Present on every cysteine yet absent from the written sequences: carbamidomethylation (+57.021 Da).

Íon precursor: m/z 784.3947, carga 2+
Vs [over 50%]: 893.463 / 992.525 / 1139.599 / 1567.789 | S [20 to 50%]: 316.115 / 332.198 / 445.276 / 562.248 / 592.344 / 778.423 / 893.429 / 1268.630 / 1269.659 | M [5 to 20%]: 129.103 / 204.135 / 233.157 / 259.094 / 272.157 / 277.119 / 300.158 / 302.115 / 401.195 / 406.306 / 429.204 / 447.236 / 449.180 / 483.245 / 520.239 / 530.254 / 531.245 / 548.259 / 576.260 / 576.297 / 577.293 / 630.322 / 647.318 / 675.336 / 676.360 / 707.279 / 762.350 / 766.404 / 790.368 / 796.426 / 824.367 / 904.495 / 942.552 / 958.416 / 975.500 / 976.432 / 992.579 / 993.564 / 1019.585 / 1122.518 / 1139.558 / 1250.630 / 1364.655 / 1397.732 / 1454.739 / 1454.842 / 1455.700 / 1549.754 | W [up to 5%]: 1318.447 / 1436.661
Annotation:
  204.135 y(2)
  332.198 y(3)
  445.276 y(4)
  592.344 y(5)
  778.423 y(6)
  893.463 y(7)
  447.236 y(7)²⁺
  992.525 y(8)
  1139.599 y(9)
  1268.630 y(10)
  300.158 b(3)
  429.204 b(4)
  576.260 b(5)
  675.336 b(6)
  790.368 b(7)
  976.432 b(8)
  1364.655 b(11)
  129.103 y(1)-H2O
  975.500 y(8)-NH3
  1250.630 y(10)-H2O
  1436.661 y(12)-H2O
  958.416 b(8)-H2O
  272.157 a(3)
  1567.789 precursor
  259.094 int. EE
  277.119 int. EF
  302.115 int. DW
  316.115 int. GEE
  449.180 int. DWF
Match: LGEEFVDWFIQGK (0.99)
Precursor error: +1.9 ppm | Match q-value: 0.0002 | Species: Fasciola hepatica | Measured neutral mass: 1566.775 Da | Stretches of unproven order: L1-E3, G12-K13

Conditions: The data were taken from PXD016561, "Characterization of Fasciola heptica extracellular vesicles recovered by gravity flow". Sampled organism(s): Fasciola hepatica. Extracellular vesicles from 5 h adult worm excretory-secretory culture, concentrated by gravity flow dialysis (1000 kDa) and 0.2 µm filtered; in-solution trypsin digestion, C18 stage tip, nanoLC-ESI-MS/MS on Orbitrap Fusion, Mascot/Scaffold search. Sample details: material: extracellular vesicles from excretory-secretory products; time: adult stage, 5 h culture; extract: gravity flow dialysis isolation. Proteolysis: trypsin.